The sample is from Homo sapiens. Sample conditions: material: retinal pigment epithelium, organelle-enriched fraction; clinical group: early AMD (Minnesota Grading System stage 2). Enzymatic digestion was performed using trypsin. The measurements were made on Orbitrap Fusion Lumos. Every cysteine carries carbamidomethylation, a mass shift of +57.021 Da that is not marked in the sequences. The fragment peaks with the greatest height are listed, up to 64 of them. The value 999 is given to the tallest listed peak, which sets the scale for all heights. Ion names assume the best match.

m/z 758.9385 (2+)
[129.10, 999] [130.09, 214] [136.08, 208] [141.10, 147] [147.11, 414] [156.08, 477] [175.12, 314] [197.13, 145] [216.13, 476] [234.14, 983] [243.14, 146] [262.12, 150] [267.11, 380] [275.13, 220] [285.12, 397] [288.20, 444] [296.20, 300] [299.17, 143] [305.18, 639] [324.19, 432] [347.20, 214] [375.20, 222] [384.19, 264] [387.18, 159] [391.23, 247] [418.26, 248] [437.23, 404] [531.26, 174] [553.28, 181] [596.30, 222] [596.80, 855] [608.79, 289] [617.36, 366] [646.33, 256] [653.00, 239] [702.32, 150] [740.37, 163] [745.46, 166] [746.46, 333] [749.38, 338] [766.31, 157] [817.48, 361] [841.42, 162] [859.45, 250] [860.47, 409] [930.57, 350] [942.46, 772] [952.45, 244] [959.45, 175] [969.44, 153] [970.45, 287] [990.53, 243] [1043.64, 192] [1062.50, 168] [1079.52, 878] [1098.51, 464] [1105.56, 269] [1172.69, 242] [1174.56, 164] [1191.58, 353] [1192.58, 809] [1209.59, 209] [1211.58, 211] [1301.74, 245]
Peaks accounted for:
| m/z | ion |
|---|---|
| 147.11 | y1 +K |
| 391.23 | y3 +PF |
| 746.46 | y6 +INK |
| 817.48 | y7 +A |
| 930.57 | y8 +L |
| 1043.64 | y9 +I |
| 1172.69 | y10 +E |
| 1301.74 | y11 +E |
| 216.13 | b2 +SK |
| 129.10 | y1-H2O |
| 130.09 | y1-NH3 |
ID: SKEEILAINKPFK
Certainty: 0.90
Molecular formula: C70H117N17O20 | Theoretical neutral mass: 1515.8661 Da | Mass error: -2.4 ppm | Matched intensity: 19% | Bond coverage: 8 of 12 | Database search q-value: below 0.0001 | Measured neutral mass: 1515.862 Da | Stretches of unproven order: S1-K2, I8-K10, P11-F12